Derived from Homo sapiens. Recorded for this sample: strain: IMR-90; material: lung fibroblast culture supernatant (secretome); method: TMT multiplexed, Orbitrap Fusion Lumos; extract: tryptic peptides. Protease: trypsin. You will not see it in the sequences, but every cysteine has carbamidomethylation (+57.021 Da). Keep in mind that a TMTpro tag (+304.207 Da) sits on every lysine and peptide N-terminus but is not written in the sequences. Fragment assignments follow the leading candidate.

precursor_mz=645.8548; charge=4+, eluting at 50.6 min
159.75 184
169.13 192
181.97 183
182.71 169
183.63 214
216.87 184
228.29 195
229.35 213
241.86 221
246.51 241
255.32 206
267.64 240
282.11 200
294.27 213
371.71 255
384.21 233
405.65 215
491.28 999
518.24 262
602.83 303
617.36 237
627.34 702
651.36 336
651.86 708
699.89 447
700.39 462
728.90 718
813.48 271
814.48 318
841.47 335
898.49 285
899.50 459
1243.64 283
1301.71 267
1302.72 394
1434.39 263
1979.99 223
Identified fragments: 602.83: y9++, 1301.71: y10, 651.36: y10++, 699.89: y11++, 491.28: b2, 841.47: b6, 898.49: b7, 627.34: b4-H2O, 813.48: a6, 700.39: y11++ M+1, 1302.72: y10 M+1
Best candidate: GEPGPVGVQGPPGPAGEEGKR (prob. 90%)
Precursor error: -2.0 ppm; Explained intensity: 41%; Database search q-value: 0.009; Protein match: Collagen alpha-1(I) chain (COL1A1, P02452); Position in protein: 449-469